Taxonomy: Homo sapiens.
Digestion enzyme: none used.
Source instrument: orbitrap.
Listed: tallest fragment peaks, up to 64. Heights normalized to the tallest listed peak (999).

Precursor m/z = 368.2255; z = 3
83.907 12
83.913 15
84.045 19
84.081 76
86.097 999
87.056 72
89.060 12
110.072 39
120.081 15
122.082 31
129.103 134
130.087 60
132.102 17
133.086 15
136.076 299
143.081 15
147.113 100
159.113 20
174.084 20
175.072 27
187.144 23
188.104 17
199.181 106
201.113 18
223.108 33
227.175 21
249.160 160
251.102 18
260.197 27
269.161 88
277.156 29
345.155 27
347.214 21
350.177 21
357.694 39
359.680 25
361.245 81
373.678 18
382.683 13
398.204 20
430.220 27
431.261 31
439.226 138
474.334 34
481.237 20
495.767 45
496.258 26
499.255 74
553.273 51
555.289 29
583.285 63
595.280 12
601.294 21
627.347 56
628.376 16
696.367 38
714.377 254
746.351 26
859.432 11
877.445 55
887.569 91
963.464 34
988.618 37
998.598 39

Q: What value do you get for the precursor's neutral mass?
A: 1101.655 Da, i.e. (m/z − 1.00728) × 3.

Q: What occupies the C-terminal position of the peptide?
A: Lysine, symbol K.

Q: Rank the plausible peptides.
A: {"NTSRVAITLK": "99%"}

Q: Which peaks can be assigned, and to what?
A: Imm-K-NH3 84.081; Imm-L/I 86.097; a1+ 87.056; y1-H2O+ 129.103; y1-NH3+ 130.087; y1+ 147.113; a2+ 188.104; y2+ 260.197; y3+ 361.245; y4+ 474.334; y8+ 887.569; y9+ 988.618

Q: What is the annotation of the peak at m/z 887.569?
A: m/z 887.569 = y8+; the last 8 residues (SRVAITLK), charge 1+.